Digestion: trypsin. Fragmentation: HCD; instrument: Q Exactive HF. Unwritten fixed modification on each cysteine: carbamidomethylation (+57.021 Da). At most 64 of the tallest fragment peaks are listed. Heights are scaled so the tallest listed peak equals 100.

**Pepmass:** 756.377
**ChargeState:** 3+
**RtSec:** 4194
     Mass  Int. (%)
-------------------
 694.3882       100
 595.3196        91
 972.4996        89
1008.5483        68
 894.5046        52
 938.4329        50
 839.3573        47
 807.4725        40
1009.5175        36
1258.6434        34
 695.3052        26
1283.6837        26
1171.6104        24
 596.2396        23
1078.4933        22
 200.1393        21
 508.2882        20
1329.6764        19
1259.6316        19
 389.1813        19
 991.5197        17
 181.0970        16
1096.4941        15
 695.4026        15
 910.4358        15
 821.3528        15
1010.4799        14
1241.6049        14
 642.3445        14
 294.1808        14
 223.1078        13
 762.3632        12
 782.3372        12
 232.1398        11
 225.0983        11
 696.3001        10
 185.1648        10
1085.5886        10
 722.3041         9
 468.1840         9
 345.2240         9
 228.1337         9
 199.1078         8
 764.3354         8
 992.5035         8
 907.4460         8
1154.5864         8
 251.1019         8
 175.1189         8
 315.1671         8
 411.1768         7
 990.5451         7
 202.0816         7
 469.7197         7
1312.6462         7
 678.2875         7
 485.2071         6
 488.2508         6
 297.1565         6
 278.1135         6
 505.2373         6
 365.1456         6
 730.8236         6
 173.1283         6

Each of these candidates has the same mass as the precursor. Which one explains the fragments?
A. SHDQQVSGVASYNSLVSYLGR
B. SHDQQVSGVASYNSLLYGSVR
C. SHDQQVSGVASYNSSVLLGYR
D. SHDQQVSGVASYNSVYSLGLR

SHDQQVSGVASYNSLVSYLGR, option A. Matched b and y ions by option: 23 for A, 19 for B, 19 for C and 19 for D.

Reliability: 0.90
Peak assignments: {"175.1189": "y1 +R", "232.1398": "y2 +G", "345.2240": "y3 +L", "508.2882": "y4 +Y", "595.3196": "y5 +S", "694.3882": "y6 +V", "807.4725": "y7 +L", "894.5046": "y8 +S", "1008.5483": "y9 +N", "1171.6104": "y10 +Y", "1258.6434": "y11 +S", "1329.6764": "y12 +A", "225.0983": "b2 +SH", "468.1840": "b4 +DQ", "596.2396": "b5 +Q", "695.3052": "b6 +V", "782.3372": "b7 +S", "839.3573": "b8 +G", "938.4329": "b9 +V", "469.7197": "b9^2", "505.2373": "b10^2 +A", "1096.4941": "b11 +S", "730.8236": "b14^2 +YNS", "990.5451": "y9-H2O", "991.5197": "y9-NH3", "1154.5864": "y10-NH3", "1241.6049": "y11-NH3", "1312.6462": "y12-NH3", "678.2875": "b6-NH3", "764.3354": "b7-H2O", "821.3528": "b8-H2O", "411.1768": "b8-H2O^2", "1078.4933": "b11-H2O", "722.3041": "b14-NH3^2", "910.4358": "a9", "200.1393": "int. QV-CO", "202.0816": "int. NS", "223.1078": "int. SY-CO", "228.1337": "int. QV", "251.1019": "int. SY", "278.1135": "int. YN", "297.1565": "int. QVS-H2O", "315.1671": "int. QVS", "365.1456": "int. SYN"}